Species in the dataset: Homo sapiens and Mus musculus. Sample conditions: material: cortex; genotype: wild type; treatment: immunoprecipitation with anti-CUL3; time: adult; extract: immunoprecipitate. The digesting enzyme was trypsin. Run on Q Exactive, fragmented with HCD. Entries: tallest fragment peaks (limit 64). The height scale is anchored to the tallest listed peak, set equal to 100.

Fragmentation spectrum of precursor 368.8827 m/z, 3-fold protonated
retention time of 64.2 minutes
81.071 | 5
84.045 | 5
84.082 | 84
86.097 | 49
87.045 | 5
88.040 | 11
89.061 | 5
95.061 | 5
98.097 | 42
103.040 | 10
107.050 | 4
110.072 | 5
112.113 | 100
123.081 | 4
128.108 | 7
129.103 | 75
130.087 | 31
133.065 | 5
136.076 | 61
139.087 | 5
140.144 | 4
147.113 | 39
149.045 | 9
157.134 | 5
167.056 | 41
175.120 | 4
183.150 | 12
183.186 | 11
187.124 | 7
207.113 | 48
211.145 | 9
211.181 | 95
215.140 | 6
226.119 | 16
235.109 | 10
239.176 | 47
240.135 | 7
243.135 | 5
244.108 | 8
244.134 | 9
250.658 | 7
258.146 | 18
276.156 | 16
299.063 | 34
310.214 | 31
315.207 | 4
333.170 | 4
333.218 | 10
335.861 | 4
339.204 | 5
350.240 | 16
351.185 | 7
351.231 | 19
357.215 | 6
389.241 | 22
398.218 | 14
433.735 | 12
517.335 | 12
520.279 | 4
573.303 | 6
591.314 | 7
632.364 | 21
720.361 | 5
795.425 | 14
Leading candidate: [+26.0157]-VLAYDKLEK 0.85
Calculated mass: 1103.6227 Da
Mass error: +3.3 ppm
Bonds covered: 7 of 8
From protein: Myosin-10 (Myh10, Q61879)
Species: Mus musculus
Fragment annotation: 147.113 = y1 | 276.156 = y2 | 389.241 = y3 | 517.335 = y4 | 632.364 = y5 | 795.425 = y6 | 398.218 = y6(2+) | 433.735 = y7(2+) | 239.176 = b2 | 310.214 = b3 | 129.103 = y1-18 | 130.087 = y1-17 | 258.146 = y2-18 | 250.658 = y4-17(2+) | 98.097 = a1 | 211.181 = a2 | 207.113 = int AY-28 | 215.140 = int LE-28 | 235.109 = int AY | 243.135 = int LE | 357.215 = int DKL | 520.279 = int YDKL | 84.045 = imm E-18 | 84.082 = imm K-17 | 86.097 = imm L/I | 88.040 = imm D | 136.076 = imm Y